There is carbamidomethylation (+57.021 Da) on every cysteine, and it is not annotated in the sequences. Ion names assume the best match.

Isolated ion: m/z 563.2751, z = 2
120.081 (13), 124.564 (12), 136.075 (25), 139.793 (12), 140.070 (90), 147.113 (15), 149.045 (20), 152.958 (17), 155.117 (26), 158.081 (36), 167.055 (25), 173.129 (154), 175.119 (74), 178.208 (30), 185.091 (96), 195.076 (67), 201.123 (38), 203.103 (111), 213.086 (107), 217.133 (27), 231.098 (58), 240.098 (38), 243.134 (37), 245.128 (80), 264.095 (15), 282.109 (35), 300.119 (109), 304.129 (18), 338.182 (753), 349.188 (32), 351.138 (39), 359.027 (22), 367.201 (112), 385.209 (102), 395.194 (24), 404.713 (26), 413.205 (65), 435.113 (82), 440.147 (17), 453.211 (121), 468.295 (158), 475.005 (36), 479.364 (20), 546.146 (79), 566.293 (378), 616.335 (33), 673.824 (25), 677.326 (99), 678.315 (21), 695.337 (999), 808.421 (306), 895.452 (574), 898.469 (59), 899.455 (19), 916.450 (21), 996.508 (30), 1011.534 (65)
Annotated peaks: 175.119: y1; 338.182: y2; 453.211: y3; 566.293: y4; 695.337: y5; 808.421: y6; 404.713: y6++; 895.452: y7; 996.508: y8; 231.098: b2; 677.326: y5-H2O; 678.315: y5-NH3; 213.086: b2-H2O; 300.119: b3-H2O; 413.205: b4-H2O; 203.103: a2; 173.129: internal-SI-CO; 201.123: internal-SI; 243.134: internal-IE; 136.075: Y immonium
Putative peptide: ETSIELDYR
Posterior probability: 99%
PTMs: none; Elemental formula: C48H76N12O19; Precursor mass error: +0.6 ppm; Explained intensity: 72%; Protein's organism: Trichoplusia ni; Measured neutral mass: 1124.536 Da; Stretches of unproven order: none

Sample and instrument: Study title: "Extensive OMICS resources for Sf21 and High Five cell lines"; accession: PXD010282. Species in the dataset: Spodoptera frugiperda and Trichoplusia ni. Proteins were cut into peptides with trypsin. Fragment m/z values are singly charged equivalents where a charge could be assigned, and as recorded otherwise.